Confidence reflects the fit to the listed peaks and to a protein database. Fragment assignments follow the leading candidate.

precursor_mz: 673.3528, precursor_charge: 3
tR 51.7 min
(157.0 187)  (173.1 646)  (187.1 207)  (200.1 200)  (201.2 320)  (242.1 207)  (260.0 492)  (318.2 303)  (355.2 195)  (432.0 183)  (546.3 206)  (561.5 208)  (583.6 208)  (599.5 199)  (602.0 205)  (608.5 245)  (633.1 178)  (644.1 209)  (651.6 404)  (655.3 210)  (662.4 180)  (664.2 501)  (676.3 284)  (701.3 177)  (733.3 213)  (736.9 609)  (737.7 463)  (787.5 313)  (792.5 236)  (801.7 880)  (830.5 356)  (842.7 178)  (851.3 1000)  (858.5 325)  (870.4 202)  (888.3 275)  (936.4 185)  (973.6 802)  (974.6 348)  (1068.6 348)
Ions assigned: 662.4 [y6], 733.3 [y7], 870.4 [y8], 651.6 [y12^2], 736.9 [y14^2], 801.7 [y15^2], 851.3 [y16^2], 318.2 [b3], 546.3 [b5], 792.5 [y15-H2O^2], 187.1 [b2-H2O], 936.4 [b18^2 or y18^2]
Sequence: FGIVEGLMTTVHAATNTQK
Certainty: probable, 90%
Mods: none
Calculated monoisotopic mass: 2017.0303 Da
Explained intensity: 35%
Backbone bonds with an ion: 7 of 18
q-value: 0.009
From protein: Glyceraldehyde-3-phosphate dehydrogenase (Ccel_2275, B8I4V8)
Order not shown by the fragments: F1-I3, G6-L7, M8-V11, A14-K19

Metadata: Conditions of this sample: organism: Ruminiclostridium cellulolyticum + Desulfovibrio vulgaris + Methanospirillum hungatei + Methanosaeta concilii; strain: H10 + Hildenborough + JF-1 + GP6; material: cells (quad-culture cell pellet); medium: modified VM medium with 10 g/L cellulose. Digestion: trypsin. Fragmentation was carried out by HCD, with LTQ Orbitrap Elite as the instrument. MS2 resolution: low (0.5 m/z tolerance).